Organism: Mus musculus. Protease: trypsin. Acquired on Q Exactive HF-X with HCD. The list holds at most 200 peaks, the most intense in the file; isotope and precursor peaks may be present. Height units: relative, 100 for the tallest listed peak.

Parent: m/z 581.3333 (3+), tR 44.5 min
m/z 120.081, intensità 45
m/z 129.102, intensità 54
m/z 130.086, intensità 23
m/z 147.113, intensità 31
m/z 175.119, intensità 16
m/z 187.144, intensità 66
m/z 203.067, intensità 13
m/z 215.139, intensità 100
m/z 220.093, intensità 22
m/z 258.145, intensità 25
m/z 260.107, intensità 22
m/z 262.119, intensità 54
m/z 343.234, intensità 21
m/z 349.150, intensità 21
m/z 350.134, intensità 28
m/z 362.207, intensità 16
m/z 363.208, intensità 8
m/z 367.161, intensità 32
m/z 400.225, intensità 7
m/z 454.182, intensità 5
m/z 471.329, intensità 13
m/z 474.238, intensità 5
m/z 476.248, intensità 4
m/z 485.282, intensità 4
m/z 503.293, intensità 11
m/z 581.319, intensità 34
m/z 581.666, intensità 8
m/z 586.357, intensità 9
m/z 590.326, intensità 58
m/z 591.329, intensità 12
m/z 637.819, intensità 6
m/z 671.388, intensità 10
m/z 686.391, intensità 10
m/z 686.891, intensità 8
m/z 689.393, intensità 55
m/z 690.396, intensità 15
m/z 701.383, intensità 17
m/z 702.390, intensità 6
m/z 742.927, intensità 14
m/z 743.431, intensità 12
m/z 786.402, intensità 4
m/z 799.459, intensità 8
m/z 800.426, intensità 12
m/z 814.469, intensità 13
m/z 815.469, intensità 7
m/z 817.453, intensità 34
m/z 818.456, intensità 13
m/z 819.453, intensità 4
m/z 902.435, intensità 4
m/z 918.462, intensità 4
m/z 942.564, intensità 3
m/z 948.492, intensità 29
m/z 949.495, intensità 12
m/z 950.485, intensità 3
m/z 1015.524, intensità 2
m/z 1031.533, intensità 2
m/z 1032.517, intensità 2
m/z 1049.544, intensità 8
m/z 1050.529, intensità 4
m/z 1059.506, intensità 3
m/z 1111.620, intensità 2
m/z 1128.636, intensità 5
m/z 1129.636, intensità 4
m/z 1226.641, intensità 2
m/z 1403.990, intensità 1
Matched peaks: y1 +K 147.113, y3 +PV 343.234, y4 +K 471.329, y5 +D 586.357, y6 +D 701.383, y7 +I 814.469, y8 +K 942.564, y9 +W 1128.636, y11++ +DK 686.391, y12++ +L 742.927, b3 +SGL 258.145, b7 800.426, y1-H2O 129.102, y1-NH3 130.086, y9-NH3 1111.620, y11++ isotope 686.891, y6 isotope 702.390, y12++ isotope 743.431, y7 isotope 815.469, y9 isotope 1129.636
Best match: SGLLDKWKIDDKPVK [0.99]
Modifications: none; Elemental formula: C80H132N20O23; Theoretical neutral mass: 1740.9774 Da; Intensity explained: 26%; Source protein: Signal peptidase complex subunit 2 (Spcs2, Q9CYN2); Order taken from the database: S1-L3, D5-K6, P13-V14
Probable second peptide in the scan: LTMQVSSLQR, charge 2, m/z 581.82; its peaks: y1 175.119, b2 215.139, b4 474.238, y4 503.293, y5 590.326, y6 689.393, y7 817.453, y8 948.492, y9 1049.544